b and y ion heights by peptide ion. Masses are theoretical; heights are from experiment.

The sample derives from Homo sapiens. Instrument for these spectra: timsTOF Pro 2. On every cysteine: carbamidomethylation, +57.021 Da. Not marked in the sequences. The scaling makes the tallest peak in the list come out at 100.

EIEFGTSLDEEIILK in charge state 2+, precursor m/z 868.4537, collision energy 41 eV
243.134 87 b2
372.177 83 b3
373.281 100 y3
486.365 69 y4
519.245 43 b4
576.266 39 b5
615.408 44 y5
859.477 22 y7
1217.662 74 y11
1364.731 50 y12

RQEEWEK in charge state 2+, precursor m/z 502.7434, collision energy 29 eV
276.155 18 y2
285.167 23 b2
414.210 34 b3
462.235 10 y3
543.252 100 b4
591.277 5 y4
720.320 15 y5
729.331 54 b5
858.374 11 b6

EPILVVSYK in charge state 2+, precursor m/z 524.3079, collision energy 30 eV
310.176 75 y2
397.208 84 y3
453.271 18 b4
496.277 91 y4
552.339 19 b5
595.345 100 y5
708.429 80 y6
821.513 38 y7
918.566 17 y8

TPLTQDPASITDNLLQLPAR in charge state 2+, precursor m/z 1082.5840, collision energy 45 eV
312.192 48 b3
343.209 46 y3
413.239 62 b4
456.293 20 y4
541.298 100 b5
584.352 61 y5
656.325 82 b6
697.436 18 y6
753.378 20 b7
824.415 23 b8
911.447 50 b9
924.562 79 y8
1140.637 21 y10

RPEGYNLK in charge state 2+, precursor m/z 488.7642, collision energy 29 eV
254.161 73 b2
383.204 65 b3
440.225 64 b4
594.325 62 y5
603.289 100 b5
717.331 95 b6
820.420 18 y7
830.416 59 b7

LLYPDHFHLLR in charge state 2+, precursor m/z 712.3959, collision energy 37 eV
227.175 62 b2
288.203 42 y2
390.239 53 b3
401.287 100 y3
487.292 66 b4
538.346 64 y4
685.414 68 y5
822.473 60 y6
937.500 51 y7
1034.553 52 y8
1136.589 12 b9
1197.616 11 y9

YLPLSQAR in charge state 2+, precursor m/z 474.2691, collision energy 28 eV
277.155 11 b2
374.207 3 b3
374.215 30 y3
461.247 50 y4
487.292 13 b4
574.324 19 b5
574.331 71 y5
671.383 100 y6
702.382 9 b6
784.468 13 y7

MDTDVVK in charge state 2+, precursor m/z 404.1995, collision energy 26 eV
246.181 20 y2
345.250 45 y3
348.122 6 b3
460.277 26 y4
463.149 35 b4
561.324 49 y5
562.218 28 b5
676.351 100 y6